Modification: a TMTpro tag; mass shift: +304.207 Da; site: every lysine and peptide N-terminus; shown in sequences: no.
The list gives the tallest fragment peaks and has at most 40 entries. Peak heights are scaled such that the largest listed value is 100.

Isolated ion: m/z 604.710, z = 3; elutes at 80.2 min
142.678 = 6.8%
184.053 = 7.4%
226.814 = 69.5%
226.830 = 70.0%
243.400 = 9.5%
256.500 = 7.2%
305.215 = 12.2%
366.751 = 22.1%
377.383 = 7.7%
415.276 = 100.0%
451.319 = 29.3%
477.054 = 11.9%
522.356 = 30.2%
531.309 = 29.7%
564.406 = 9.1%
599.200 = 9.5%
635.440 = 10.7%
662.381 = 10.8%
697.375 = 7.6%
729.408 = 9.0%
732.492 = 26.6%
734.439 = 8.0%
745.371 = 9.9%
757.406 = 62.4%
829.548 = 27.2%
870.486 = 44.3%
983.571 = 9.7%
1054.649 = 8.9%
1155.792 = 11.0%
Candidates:
- PEPEILPPLAK (0.99)
Modifications: only the fixed ones | Theoretical neutral mass: 1811.1054 Da | Bond coverage: 8 of 10 | Specificity: one end was not made by the enzyme | Order not fixed by the main ion series: P1-E2, P3-E4
What each peak is:
- 451.319: y1
- 522.356: y2
- 635.440: y3
- 732.492: y4
- 366.751: y4++
- 829.548: y5
- 415.276: y5++
- 531.309: b2
- 757.406: b4
- 870.486: b5
- 983.571: b6
- 729.408: a4
- 305.215: intact tag

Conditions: Digestion protease: trypsin. The instrument was Orbitrap Fusion Lumos.